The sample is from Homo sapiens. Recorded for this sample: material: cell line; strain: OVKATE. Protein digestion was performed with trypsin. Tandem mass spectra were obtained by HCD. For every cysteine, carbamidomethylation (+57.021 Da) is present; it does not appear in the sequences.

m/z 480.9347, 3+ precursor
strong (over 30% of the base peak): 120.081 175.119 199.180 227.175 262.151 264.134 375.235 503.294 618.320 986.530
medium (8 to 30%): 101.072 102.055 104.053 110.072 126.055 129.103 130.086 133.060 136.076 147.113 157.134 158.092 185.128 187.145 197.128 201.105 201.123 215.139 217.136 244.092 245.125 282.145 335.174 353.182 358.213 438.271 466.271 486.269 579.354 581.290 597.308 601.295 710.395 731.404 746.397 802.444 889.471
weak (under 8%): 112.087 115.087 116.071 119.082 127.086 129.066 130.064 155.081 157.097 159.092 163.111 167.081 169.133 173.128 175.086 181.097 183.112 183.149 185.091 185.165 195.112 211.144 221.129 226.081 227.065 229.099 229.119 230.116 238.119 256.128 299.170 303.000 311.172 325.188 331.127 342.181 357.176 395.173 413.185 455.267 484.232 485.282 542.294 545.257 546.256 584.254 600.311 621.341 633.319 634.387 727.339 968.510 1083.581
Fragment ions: immonium Q (101.072) | immonium M (104.053) | immonium R-NH3 (112.087) | internal PS-CO (157.097) | internal AL-CO (157.134) | y(1)-NH3 (158.092) | internal PS-H2O (167.081) | internal LS-CO (173.128) | y(1) (175.119) | internal LS-H2O (183.112) | internal PS (185.091) | internal AL (185.128) | internal PP (195.112) | a(2) (199.180) | internal MP-CO (201.105) | internal LS (201.123) | b(2) (227.175) | internal MP (229.099) | internal LD (229.119) | internal PSA-H2O (238.119) | internal DQ (244.092) | y(2)-NH3 (245.125) | internal PSA (256.128) | y(2) (262.151) | internal PPS-H2O (264.134) | internal PPS (282.145) | internal PPSA (353.182) | internal LDQ (357.176) | b(3) (358.213) | y(3) (375.235) | internal MPPS (413.185) | b(4) (455.267) | y(4)-H2O (485.282) | y(4)-NH3 (486.269) | y(4) (503.294) | y(10)^2 (542.294) | internal PPSALD (581.290) | y(5)-H2O (600.311) | y(5)-NH3 (601.295) | y(5) (618.320) | b(6)-H2O (621.341) | b(7) (710.395) | y(6) (731.404) | y(7) (802.444) | y(8) (889.471) | y(9)-H2O (968.510) | y(9) (986.530) | y(10) (1083.581)
Leading candidate: IIMPPSALDQLSR (0.99)
Calculated monoisotopic mass: 1439.7806 Da | Mass error: +1.1 ppm | Protein: Ubiquitin recognition factor in ER-associated degradation protein 1 (UFD1, Q92890) | Location: 46-58 | Species: Homo sapiens | Measured neutral mass: 1439.782 Da | Stretches of unproven order: none